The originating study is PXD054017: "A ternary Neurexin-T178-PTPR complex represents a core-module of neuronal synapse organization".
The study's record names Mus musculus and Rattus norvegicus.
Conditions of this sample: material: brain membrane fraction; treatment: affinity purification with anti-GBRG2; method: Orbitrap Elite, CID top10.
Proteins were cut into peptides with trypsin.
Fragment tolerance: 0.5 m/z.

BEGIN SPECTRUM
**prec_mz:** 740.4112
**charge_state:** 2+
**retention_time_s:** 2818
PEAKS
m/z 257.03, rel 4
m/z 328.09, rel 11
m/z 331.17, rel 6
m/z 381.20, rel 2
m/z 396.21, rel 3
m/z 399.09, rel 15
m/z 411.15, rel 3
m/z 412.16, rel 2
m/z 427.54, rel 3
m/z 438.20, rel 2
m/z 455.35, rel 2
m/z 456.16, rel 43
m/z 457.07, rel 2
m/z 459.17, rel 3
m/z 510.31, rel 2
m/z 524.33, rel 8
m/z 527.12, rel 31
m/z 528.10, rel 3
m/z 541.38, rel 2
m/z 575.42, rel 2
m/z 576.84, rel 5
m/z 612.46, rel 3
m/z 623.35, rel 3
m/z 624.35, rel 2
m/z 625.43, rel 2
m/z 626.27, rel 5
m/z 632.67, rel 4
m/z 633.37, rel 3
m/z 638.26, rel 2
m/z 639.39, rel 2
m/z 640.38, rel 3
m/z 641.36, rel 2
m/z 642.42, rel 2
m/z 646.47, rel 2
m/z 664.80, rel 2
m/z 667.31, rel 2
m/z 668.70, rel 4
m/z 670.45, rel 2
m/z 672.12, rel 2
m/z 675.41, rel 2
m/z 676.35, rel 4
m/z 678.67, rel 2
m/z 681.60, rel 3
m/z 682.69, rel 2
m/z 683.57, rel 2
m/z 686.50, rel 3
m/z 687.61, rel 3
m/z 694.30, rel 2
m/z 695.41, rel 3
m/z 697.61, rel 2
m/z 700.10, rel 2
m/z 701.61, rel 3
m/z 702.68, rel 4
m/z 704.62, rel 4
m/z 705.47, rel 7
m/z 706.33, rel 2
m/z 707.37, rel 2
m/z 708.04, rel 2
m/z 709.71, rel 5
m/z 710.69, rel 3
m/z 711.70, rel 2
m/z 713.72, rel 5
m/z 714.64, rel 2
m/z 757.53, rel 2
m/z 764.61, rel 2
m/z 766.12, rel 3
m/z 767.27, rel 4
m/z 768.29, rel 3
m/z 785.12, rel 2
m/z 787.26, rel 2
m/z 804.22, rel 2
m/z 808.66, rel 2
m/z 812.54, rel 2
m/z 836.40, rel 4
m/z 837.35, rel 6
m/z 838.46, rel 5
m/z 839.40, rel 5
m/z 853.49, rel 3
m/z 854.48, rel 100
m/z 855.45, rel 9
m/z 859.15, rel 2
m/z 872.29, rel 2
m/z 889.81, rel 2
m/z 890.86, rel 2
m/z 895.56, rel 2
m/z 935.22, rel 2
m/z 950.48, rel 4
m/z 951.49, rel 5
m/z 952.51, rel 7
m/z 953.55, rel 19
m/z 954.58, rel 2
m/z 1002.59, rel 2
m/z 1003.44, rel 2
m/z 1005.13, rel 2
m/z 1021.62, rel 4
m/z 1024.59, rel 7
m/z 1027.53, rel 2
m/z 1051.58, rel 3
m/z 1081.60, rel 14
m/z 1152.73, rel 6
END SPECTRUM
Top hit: [Formyl]-DLAAGAVPANLKPSK, 90%
Formula: C65H110N18O21
Theoretical neutral mass: 1478.8093 Da
Error: -1.0 ppm
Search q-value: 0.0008
Precursor neutral mass: 1478.808 Da
Order not fixed by the main ion series: D1-L2, P8-A9, N10-L11, P13-K15
Identified fragments:
b(2) 257.03
b(3) 328.09
y(3) 331.17
b(4) 399.09
b(5) 456.16
b(5) M+1 457.07
y(4) 459.17
b(6) 527.12
b(6) M+1 528.10
b(7) 626.27
y(6) 686.50
y(8) 854.48
y(8) M+1 855.45
y(9) 953.55
y(9) M+1 954.58
b(11) 1021.62
y(10) 1024.59
y(11) 1081.60
y(12) 1152.73